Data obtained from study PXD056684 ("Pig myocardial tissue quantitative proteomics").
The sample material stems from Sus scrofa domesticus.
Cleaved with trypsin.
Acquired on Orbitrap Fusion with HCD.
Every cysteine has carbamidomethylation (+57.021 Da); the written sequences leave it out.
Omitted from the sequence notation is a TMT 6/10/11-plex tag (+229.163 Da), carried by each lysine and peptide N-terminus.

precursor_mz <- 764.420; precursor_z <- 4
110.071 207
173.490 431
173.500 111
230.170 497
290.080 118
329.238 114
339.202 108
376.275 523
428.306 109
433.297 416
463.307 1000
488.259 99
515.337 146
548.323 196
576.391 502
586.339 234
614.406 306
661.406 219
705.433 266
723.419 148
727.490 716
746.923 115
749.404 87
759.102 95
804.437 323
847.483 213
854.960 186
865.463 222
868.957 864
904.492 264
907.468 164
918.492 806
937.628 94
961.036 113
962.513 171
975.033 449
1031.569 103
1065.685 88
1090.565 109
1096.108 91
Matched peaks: y1 +K (376.275), y2 +S (463.307), y3 +I (576.391), y4 +E (705.433), y5 +C (865.463), b3 +LQD (586.339), b4 +Y (749.404), b6 +TG (907.468), b9 2+ +VEK (746.923), b10 2+ +D (804.437), b11 2+ +E (868.957), b12 2+ +V (918.492), b13 2+ +I (975.033), b14 2+ +L (1031.569), y6-H2O 2+ (488.259), internal CE (290.080), cleaved tag (230.170)
ID: LQDYTGVEKDEVILQCEISK (prob. 99%)
Mods: only the fixed ones
Cleavages seen: 14 of 19
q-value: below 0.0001
Neutral mass: 3053.651 Da
Residues whose order the peaks leave open: L1-D3, T5-G6, V7-K9